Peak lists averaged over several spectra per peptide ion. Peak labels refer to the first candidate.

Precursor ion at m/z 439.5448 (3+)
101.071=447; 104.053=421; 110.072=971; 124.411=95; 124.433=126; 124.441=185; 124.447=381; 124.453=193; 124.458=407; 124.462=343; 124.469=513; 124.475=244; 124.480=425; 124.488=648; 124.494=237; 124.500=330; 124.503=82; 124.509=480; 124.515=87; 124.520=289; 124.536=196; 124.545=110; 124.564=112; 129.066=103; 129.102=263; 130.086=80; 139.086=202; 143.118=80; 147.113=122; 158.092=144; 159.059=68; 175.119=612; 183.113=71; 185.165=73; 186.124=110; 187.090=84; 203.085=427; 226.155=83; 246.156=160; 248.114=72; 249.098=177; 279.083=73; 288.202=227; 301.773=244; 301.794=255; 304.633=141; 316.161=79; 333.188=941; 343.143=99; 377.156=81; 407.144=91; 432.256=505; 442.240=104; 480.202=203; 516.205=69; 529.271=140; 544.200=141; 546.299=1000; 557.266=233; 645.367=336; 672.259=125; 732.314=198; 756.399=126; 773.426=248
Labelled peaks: 175.119 -> y1 | 246.156 -> y2 | 333.188 -> y3 | 432.256 -> y4 | 546.299 -> y5 | 645.367 -> y6 | 773.426 -> y7 | 279.083 -> b2 | 407.144 -> b3 | 544.200 -> b4 | 672.259 -> b5 | 158.092 -> y1-NH3 | 316.161 -> y3-NH3 | 529.271 -> y5-NH3 | 756.399 -> y7-NH3 | 343.143 -> b3-CH4SO | 480.202 -> b4-CH4SO | 516.205 -> a4 | 101.071 -> imm. Q | 104.053 -> imm. M | 110.072 -> imm. H
Rank 1: M[Oxidation]MQHQVNVSAR
Probability: 50%
Other possibilities: MM[Oxidation]QHQVNVSAR 50%
Too few site-determining ions to place the modification firmly.
Taxon: Escherichia coli

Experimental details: Taxonomy: Escherichia coli. The data were collected using HCD fragmentation.